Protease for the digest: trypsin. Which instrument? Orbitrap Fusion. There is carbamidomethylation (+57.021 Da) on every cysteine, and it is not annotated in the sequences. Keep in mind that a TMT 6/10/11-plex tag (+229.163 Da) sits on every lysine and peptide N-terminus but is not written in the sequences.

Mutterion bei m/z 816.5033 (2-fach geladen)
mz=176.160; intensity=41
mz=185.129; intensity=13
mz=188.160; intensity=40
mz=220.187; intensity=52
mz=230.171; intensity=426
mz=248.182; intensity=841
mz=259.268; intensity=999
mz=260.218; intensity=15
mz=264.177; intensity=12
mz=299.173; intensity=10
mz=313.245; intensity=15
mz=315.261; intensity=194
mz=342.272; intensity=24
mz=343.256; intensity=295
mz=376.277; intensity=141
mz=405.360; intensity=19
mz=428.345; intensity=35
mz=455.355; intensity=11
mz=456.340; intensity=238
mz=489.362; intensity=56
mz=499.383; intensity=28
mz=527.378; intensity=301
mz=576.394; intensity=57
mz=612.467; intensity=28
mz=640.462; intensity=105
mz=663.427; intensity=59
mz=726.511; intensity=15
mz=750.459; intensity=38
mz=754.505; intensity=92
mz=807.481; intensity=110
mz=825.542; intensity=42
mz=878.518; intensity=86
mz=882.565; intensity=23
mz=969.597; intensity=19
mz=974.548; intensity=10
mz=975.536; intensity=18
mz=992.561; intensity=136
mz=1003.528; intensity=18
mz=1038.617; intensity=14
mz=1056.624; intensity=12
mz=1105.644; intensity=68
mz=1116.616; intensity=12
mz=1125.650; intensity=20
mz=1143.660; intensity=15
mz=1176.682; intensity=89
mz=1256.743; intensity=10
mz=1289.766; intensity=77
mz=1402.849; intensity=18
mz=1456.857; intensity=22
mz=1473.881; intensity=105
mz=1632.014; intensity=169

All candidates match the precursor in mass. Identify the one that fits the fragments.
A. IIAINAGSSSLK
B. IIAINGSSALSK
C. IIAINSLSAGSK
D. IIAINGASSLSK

IIAINAGSSSLK, listed as A. In terms of matched b and y ions, the counts are 22 for A, 14 for B, 12 for C and 18 for D.

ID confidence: 90%
Identified fragments:
m/z 376.277: y1 +K
m/z 489.362: y2 +L
m/z 576.394: y3 +S
m/z 663.427: y4 +S
m/z 750.459: y5 +S
m/z 807.481: y6 +G
m/z 878.518: y7 +A
m/z 992.561: y8 +N
m/z 1105.644: y9 +I
m/z 1176.682: y10 +A
m/z 1289.766: y11 +I
m/z 343.256: b1 +I
m/z 456.340: b2 +I
m/z 527.378: b3 +A
m/z 640.462: b4 +I
m/z 754.505: b5 +N
m/z 825.542: b6 +A
m/z 882.565: b7 +G
m/z 969.597: b8 +S
m/z 1056.624: b9 +S
m/z 1143.660: b10 +S
m/z 1256.743: b11 +L
m/z 974.548: y8-H2O
m/z 975.536: y8-NH3
m/z 1038.617: b9-H2O
m/z 1125.650: b10-H2O
m/z 315.261: a1
m/z 428.345: a2
m/z 499.383: a3
m/z 612.467: a4
m/z 726.511: a5
m/z 1632.014: precursor
m/z 185.129: int(IA)
m/z 299.173: int(AIN)
m/z 230.171: cleaved tag